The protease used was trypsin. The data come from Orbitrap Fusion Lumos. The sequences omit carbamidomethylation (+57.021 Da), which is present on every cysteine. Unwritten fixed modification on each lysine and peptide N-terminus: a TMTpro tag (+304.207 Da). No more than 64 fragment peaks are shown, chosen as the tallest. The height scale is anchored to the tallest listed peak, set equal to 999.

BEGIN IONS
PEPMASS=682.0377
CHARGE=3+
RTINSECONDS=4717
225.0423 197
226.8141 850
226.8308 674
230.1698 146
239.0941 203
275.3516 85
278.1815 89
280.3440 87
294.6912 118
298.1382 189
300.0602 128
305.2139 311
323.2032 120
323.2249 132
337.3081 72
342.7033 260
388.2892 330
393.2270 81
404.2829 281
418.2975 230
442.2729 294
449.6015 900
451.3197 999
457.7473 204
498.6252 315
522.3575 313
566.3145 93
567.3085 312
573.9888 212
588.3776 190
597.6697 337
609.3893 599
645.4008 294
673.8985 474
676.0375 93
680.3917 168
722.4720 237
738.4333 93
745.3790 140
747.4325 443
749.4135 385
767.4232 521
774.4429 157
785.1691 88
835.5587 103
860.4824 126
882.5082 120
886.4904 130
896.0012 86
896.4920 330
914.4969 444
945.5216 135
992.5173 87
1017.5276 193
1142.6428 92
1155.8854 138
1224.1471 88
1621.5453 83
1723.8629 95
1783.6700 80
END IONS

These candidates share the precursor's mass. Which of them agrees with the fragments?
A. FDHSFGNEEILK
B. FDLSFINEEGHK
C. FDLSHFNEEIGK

Best fit: B

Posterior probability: 99%
Assignments: y1 at 451.3197, y2 at 588.3776, y2^2+ at 294.6912, y3 at 645.4008, y3^2+ at 323.2032, y4 at 774.4429, y6 at 1017.5276, b2 at 567.3085, b3 at 680.3917, b4 at 767.4232, b5 at 914.4969, b4-18 at 749.4135, precursor-18^3+ at 676.0375, tag ion at 305.2139